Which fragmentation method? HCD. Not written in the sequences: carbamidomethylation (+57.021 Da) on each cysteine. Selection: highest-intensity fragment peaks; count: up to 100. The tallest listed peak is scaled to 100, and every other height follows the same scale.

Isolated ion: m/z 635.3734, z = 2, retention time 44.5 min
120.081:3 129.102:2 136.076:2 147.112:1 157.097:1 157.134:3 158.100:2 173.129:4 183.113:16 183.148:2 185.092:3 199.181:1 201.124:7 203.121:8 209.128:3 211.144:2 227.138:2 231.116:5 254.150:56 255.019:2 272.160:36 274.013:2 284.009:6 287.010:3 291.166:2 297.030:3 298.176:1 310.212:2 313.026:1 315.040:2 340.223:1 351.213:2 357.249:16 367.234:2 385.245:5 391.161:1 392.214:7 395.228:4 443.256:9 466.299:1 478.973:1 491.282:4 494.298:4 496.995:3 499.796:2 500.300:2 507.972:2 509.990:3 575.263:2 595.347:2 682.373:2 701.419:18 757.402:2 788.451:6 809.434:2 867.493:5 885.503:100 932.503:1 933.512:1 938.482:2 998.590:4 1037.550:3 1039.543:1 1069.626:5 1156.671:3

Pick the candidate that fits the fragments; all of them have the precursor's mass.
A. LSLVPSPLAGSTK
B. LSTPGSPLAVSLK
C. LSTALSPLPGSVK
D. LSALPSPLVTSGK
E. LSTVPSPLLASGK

Candidate D. In terms of matched b and y ions, the counts are 5 for A, 4 for B, 4 for C, 15 for D and 6 for E.

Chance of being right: 0.99
Assignments: 129.102 [y1-H2O], 147.112 [y1], 157.097 [internal-PS-CO], 173.129 [a2], 183.113 [b2-H2O], 183.148 [internal-LP-CO], 185.092 [internal-PS], 201.124 [b2], 211.144 [internal-LP], 254.150 [b3-H2O], 272.160 [b3], 291.166 [y3], 298.176 [internal-LPS], 310.212 [internal-PLV], 351.213 [y7++], 357.249 [a4], 367.234 [b4-H2O], 385.245 [b4], 392.214 [y4], 395.228 [internal-LPSP], 443.256 [y9++], 491.282 [y5], 494.298 [internal-PSPLV], 499.796 [y10++], 595.347 [internal-PSPLVT], 701.419 [y7], 788.451 [y8], 867.493 [y9-H2O], 885.503 [y9], 998.590 [y10], 1069.626 [y11]